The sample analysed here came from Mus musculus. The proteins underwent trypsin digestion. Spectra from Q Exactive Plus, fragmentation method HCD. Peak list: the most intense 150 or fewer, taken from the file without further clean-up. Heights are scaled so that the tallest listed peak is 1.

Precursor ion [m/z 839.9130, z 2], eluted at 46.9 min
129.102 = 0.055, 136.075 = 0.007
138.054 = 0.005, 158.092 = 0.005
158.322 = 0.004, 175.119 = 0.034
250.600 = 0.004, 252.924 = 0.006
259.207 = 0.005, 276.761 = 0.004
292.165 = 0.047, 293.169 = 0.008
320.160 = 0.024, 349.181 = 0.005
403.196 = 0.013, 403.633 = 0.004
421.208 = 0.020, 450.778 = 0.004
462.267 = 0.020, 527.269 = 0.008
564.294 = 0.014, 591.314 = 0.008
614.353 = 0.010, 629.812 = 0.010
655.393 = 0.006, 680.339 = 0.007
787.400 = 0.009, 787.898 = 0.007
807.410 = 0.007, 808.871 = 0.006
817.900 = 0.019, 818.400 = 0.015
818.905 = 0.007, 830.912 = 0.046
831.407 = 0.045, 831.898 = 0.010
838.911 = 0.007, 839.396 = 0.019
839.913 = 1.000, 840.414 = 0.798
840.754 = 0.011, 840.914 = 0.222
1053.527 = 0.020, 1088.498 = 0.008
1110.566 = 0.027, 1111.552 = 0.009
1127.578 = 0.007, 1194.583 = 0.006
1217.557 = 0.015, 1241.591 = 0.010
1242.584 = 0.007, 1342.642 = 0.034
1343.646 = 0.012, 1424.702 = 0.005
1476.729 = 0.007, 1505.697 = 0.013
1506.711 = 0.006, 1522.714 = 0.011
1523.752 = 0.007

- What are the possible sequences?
  [Carbamidomethyl]-VYTMGPPREELSSR 85%

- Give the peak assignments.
  - y1, 175.119
- y3, 349.181
- y4, 462.267
- y5, 591.314
- y10, 1127.578
- y10++, 564.294
- y11++, 629.812
- y12++, 680.339
- y13, 1522.714
- b2, 320.160
- b3, 421.208
- b10, 1217.557
- y1-NH3, 158.092
- y9-NH3, 1053.527
- y9-NH3++, 527.269
- y10-NH3, 1110.566
- y11-NH3, 1241.591
- y12-NH3, 1342.642
- y13-NH3, 1505.697
- b3-H2O, 403.196
- a1, 129.102
- a2, 292.165
- prec-H2O++, 830.912
- prec++, 839.913
- immonium Y, 136.075
- a2 13C, 293.169
- prec-H2O++ 13C, 831.407
- prec++ 13C, 840.414
- prec++ 13C2, 840.914
- y11-NH3 13C, 1242.584
- y12-NH3 13C, 1343.646
- y13-NH3 13C, 1506.711

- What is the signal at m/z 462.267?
  The signal at m/z 462.267 is annotated y4: the last 4 residues (LSSR), charge 1+.

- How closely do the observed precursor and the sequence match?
  Taking 839.9145 as the calculated m/z, the error equals -1.8 ppm.

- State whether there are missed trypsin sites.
  n = 1; after R8.

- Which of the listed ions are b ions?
  b2, b3 and b10.